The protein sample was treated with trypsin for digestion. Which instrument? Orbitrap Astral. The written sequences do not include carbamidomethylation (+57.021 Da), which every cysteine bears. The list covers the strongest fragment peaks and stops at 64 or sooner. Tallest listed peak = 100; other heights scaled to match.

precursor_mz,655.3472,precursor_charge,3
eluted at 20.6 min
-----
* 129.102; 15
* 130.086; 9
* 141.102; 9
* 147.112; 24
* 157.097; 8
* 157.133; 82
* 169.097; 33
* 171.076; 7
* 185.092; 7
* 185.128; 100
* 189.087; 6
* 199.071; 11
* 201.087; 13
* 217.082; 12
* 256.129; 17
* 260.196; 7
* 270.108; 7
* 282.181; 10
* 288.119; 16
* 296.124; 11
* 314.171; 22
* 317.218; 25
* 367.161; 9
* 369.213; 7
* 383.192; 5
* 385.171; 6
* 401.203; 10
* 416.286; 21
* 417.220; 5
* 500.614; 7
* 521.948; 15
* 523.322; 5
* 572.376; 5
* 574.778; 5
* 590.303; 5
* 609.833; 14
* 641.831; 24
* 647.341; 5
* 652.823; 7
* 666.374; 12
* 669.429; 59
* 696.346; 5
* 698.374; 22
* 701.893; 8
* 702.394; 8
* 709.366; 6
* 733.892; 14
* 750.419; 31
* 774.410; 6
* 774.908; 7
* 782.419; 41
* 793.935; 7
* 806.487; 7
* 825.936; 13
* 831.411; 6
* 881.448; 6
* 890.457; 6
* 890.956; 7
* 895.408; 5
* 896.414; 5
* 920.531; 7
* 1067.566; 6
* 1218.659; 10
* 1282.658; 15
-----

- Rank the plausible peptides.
  * LAESPALSQM(+15.99)NHPGVVGIK (confidence 99%)

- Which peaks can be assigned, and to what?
  147.112: y1; 260.196: y2; 317.218: y3; 416.286: y4; 572.376: y6; 669.429: y7; 806.487: y8; 920.531: y9; 1067.566: y10; 1282.658: y12; 641.831: y12^2; 698.374: y13^2; 733.892: y14^2; 782.419: y15^2; 825.936: y16^2; 890.457: y17^2; 185.128: b2; 314.171: b3; 401.203: b4; 129.102: y1-H2O; 130.086: y1-NH3; 1218.659: y12-CH4SO; 609.833: y12-CH4SO^2; 666.374: y13-CH4SO^2; 701.893: y14-CH4SO^2; 750.419: y15-CH4SO^2; 793.935: y16-CH4SO^2; 881.448: y17-H2O^2; 383.192: b4-H2O; 157.133: a2; 141.102: internal-PA-CO; 157.097: internal-GV; 169.097: internal-PA; 185.092: internal-SP; 189.087: internal-ES-CO; 199.071: internal-ES-H2O; 201.087: internal-AE; 217.082: internal-ES; 256.129: internal-SPA; 270.108: internal-AES-H2O; 282.181: internal-PAL; 288.119: internal-AES; 369.213: internal-SPAL; 385.171: internal-AESP; 523.322: internal-PGVVGI; 702.394: y14-CH4SO^2 M+1; 890.956: y17^2 M+1

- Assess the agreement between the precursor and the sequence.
  By calculation the m/z is 655.3472, which means an error of 0.0 ppm.

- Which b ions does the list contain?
  b2, b3 and b4.

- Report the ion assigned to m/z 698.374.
  The m/z 698.374 peak is y13^2, meaning the last 13 residues (LSQMNHPGVVGIK), charge 2+.